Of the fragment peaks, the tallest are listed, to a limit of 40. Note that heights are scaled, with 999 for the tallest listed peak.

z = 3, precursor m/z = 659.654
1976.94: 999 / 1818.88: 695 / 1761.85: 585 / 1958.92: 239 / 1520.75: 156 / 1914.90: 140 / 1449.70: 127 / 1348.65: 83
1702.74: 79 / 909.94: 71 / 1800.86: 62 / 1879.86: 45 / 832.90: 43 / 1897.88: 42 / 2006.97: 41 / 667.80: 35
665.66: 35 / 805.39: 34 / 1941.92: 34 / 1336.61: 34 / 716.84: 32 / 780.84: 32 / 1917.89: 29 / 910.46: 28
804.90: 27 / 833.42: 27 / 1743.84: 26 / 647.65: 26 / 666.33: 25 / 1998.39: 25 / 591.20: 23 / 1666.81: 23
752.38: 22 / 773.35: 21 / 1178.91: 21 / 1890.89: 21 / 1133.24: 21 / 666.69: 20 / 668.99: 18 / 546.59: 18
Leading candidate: GTGPGSATAC[+57.0215]GTASSARPDKK
Posterior probability: 90%
Other candidates: none in contention
Molecular formula: C78H133N27O31S
Calculated mass: 1975.9382 Da
Backbone bonds with an ion: 7 of 20
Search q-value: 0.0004
Source protein: Microtubule cross-linking factor 2 (Mtcl2, E1U8D0)
Observed mass: 1975.940 Da
Peak assignments: y13-17^2 = 666.33 | y14-17^2 = 716.84 | y17^2 = 832.90 | y19^2 = 909.94 | y13 = 1348.65 | y14 = 1449.70 | y15 = 1520.75 | b19 = 1702.74 | y18-18 = 1743.84 | y18 = 1761.85 | y19-18 = 1800.86 | y19 = 1818.88 | p = 1976.94

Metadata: Sample organism: Mus musculus. Digestion protease: trypsin. The mass spectrometer used for acquisition was timsTOF Pro 2. These are deconvoluted peaks, so an ion of higher charge, the precursor included, can appear at its 1+ m/z.